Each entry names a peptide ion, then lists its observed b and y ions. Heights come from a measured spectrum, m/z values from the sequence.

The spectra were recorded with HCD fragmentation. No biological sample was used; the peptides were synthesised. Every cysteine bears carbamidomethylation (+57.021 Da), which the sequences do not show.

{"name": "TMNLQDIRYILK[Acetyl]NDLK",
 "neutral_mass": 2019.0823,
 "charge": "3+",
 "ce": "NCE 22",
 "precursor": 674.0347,
 "mz": [147.113, 233.095, 260.197, 347.138, 460.222, 486.750, 489.267, 568.282, 602.856, 624.824, 659.398, 703.308, 716.912, 772.456, 780.941, 837.483, 894.504, 960.025],
 "abundance": [20, 280, 70, 100, 30, 20, 20, 30, 20, 20, 200, 30, 100, 130, 190, 210, 999, 30],
 "label": ["y1", "b2", "y2", "b3", "b4", "b8^2+", "y4", "b9^2+", "y9^2+", "b10^2+", "y10^2+", "b6", "y11^2+", "y6", "y12^2+", "y13^2+", "y14^2+", "y15^2+"]}

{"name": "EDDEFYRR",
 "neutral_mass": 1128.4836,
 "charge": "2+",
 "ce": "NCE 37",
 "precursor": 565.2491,
 "mz": [175.119, 245.077, 321.180, 331.220, 360.104, 385.701, 443.214, 489.146, 494.283, 500.728, 636.215, 641.352, 770.394, 885.421, 955.379],
 "abundance": [619, 240, 430, 30, 110, 999, 879, 50, 50, 200, 10, 50, 20, 10, 80],
 "label": ["y1", "b2", "y4^2+", "y2", "b3", "y5^2+", "y6^2+", "b4", "y3", "y7^2+", "b5", "y4", "y5", "y6", "b7"]}

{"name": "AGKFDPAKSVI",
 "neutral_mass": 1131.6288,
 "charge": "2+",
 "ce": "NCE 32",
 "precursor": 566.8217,
 "mz": [129.066, 132.102, 231.170, 257.161, 308.658, 318.202, 404.229, 408.224, 446.297, 451.740, 501.274, 502.792, 517.334, 519.256, 531.303, 614.387, 616.309, 687.346, 729.414, 815.441, 876.483, 902.473, 1001.541],
 "abundance": [50, 250, 200, 270, 40, 30, 509, 100, 190, 470, 170, 150, 40, 999, 90, 749, 100, 659, 180, 310, 210, 160, 100],
 "label": ["b2", "y1", "y2", "b3", "b6^2+", "y3", "b4", "b8^2+", "y4", "b9^2+", "b10^2+", "y9^2+", "y5", "b5", "y10^2+", "y6", "b6", "b7", "y7", "b8", "y8", "b9", "b10"]}

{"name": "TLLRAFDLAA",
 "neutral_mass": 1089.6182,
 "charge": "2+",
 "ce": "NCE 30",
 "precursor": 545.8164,
 "mz": [161.092, 215.139, 274.176, 409.232, 465.774, 484.324, 501.293, 555.361, 702.430, 763.410, 817.457, 876.494, 930.541, 1001.578],
 "abundance": [370, 130, 20, 190, 90, 50, 20, 40, 60, 20, 999, 130, 779, 90],
 "label": ["y2", "b2", "y3", "b7^2+", "b8^2+", "b4", "b9^2+", "b5", "b6", "y7", "b7", "y8", "b8", "b9"]}

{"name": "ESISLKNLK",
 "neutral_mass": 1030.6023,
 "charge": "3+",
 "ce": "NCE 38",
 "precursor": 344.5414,
 "mz": [147.113, 251.671, 260.197, 308.213, 351.729, 374.240, 443.256, 502.335, 615.419, 702.451],
 "abundance": [999, 50, 500, 110, 210, 879, 460, 969, 190, 370],
 "label": ["y1", "y4^2+", "y2", "y5^2+", "y6^2+", "y3", "b8^2+", "y4", "y5", "y6"]}

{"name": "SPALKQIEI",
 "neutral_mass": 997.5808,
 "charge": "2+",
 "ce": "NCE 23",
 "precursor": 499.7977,
 "mz": [132.102, 185.092, 256.129, 261.145, 313.187, 369.213, 369.729, 374.229, 407.755, 434.250, 456.282, 497.308, 502.287, 625.367, 630.382, 738.451, 743.466, 814.503, 867.493, 911.556],
 "abundance": [579, 270, 250, 210, 20, 170, 80, 30, 50, 999, 480, 70, 30, 180, 260, 679, 200, 370, 909, 10],
 "label": ["y1", "b2", "b3", "y2", "b6^2+", "b4", "b7^2+", "y3", "y7^2+", "b8^2+", "y8^2+", "b5", "y4", "b6", "y5", "b7", "y6", "y7", "b8", "y8"]}

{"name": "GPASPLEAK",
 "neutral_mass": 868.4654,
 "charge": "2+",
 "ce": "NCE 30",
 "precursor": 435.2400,
 "mz": [147.113, 155.081, 218.150, 226.119, 279.168, 313.151, 347.193, 406.729, 460.277, 523.287, 557.329, 644.361, 715.398],
 "abundance": [180, 659, 210, 260, 40, 130, 130, 280, 50, 30, 859, 649, 999],
 "label": ["y1", "b2", "y2", "b3", "y5^2+", "b4", "y3", "y8^2+", "y4", "b6", "y5", "y6", "y7"]}

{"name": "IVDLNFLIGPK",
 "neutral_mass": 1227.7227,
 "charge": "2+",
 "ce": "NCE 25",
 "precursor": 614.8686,
 "mz": [213.160, 244.166, 301.187, 328.187, 414.271, 441.271, 527.355, 555.314, 558.327, 674.424, 702.382, 788.466, 815.466, 901.551, 1016.578, 1115.646],
 "abundance": [360, 20, 130, 170, 30, 20, 40, 10, 30, 80, 20, 190, 20, 120, 999, 130],
 "label": ["b2", "y2", "y3", "b3", "y4", "b4", "y5", "b5", "y10^2+", "y6", "b6", "y7", "b7", "y8", "y9", "y10"]}

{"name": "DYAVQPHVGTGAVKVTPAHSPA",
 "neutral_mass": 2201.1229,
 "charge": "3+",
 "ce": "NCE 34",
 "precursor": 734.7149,
 "mz": [187.108, 274.140, 279.098, 350.135, 411.199, 449.203, 454.253, 577.262, 579.289, 680.336, 696.386, 761.904, 764.915, 779.405, 811.373, 812.428, 813.442, 860.954, 896.473, 907.500, 910.442, 962.524, 1134.627, 1196.569, 1292.696, 1295.638],
 "abundance": [749, 200, 749, 999, 60, 180, 20, 20, 100, 60, 20, 20, 50, 30, 20, 10, 130, 20, 10, 40, 30, 10, 10, 30, 30, 20],
 "label": ["y2", "y3", "b2", "b3", "y4", "b4", "y9^2+", "b5", "y6", "y7", "y15^2+", "b15^2+", "y16^2+", "y8", "b7", "b16^2+", "y17^2+", "b17^2+", "b18^2+", "y9", "b8", "y20^2+", "y12", "b12", "y14", "b13"]}